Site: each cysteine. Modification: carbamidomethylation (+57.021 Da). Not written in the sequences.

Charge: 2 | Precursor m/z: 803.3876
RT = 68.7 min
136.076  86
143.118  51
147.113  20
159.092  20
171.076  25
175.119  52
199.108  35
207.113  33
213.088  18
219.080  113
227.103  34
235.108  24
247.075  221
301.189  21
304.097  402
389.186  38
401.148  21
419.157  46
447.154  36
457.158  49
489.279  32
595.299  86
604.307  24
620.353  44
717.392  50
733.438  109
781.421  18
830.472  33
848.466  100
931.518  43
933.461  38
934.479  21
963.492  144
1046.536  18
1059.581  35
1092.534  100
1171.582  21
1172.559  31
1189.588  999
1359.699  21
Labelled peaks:
175.119 y1+
620.353 y5+
733.438 y6+
848.466 y7+
963.492 y8+
1092.534 y9+
1189.588 y10+
595.299 y10++
1359.699 y12+
247.075 b2+
304.097 b3+
489.279 y4-NH3+
1171.582 y10-H2O+
1172.559 y10-NH3+
219.080 a2+
199.108 int PE-CO
227.103 int PE
457.158 int PEDD
Best hit: DMGIPEDDINALFR
How sure: 0.99
PTMs: none
Share of listed intensity explained: 78%
Cleavages seen: 9 of 13

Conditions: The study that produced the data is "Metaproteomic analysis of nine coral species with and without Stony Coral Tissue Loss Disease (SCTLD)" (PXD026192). Conditions of this sample: organism: Colpophyllia natans; material: coral nubbin (tissue with skeleton). The proteins underwent trypsin digestion. The experiment used Orbitrap Fusion Lumos as its mass spectrometer.